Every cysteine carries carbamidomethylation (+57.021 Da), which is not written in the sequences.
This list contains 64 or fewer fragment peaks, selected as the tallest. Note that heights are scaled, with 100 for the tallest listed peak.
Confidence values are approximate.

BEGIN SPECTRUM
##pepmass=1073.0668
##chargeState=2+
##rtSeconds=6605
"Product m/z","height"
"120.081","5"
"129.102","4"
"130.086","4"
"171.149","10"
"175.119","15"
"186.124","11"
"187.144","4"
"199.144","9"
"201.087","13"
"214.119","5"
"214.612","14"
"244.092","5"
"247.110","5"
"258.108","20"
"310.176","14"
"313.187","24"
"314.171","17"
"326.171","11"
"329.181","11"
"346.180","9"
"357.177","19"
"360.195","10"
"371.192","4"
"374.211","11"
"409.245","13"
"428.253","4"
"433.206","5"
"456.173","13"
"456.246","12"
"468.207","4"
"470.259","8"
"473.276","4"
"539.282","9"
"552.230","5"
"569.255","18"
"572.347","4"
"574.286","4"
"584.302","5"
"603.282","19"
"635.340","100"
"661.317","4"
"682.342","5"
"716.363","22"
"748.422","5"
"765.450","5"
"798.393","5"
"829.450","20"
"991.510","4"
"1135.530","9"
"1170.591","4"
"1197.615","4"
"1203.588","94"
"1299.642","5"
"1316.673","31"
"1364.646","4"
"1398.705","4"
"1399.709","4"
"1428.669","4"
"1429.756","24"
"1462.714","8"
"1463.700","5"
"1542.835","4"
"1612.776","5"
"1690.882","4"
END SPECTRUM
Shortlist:
1. AADVVM(ox)ILLPDENIPEVYK [90%]
Modified residues: oxidation on M6; Chemical formula: C97H157N21O31S; Precursor error: +5.4 ppm; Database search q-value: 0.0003; Neutral mass: 2144.119 Da
Matched peaks: 310.176 -> y(2) | 409.245 -> y(3) | 635.340 -> y(5) | 748.422 -> y(6) | 991.510 -> y(8) | 1203.588 -> y(10) | 1316.673 -> y(11) | 1429.756 -> y(12) | 1542.835 -> y(13) | 258.108 -> b(3) | 357.177 -> b(4) | 456.246 -> b(5) | 603.282 -> b(6) | 716.363 -> b(7) | 829.450 -> b(8) | 129.102 -> y(1)-H2O | 130.086 -> y(1)-NH3 | 1299.642 -> y(11)-NH3 | 539.282 -> b(6)-CH4SO | 765.450 -> b(8)-CH4SO | 329.181 -> a(4) | 428.253 -> a(5) | 171.149 -> int VV-CO | 199.144 -> int VV | 244.092 -> int EN | 247.110 -> int VM(ox) | 314.171 -> int DVV | 326.171 -> int LPD | 346.180 -> int VVM(ox) | 360.195 -> int VM(ox)I | 374.211 -> int M(ox)IL | 456.173 -> int PDEN | 473.276 -> int VM(ox)IL | 569.255 -> int PDENI

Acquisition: The enzyme used for digestion was trypsin. The instrument was Q Exactive HF.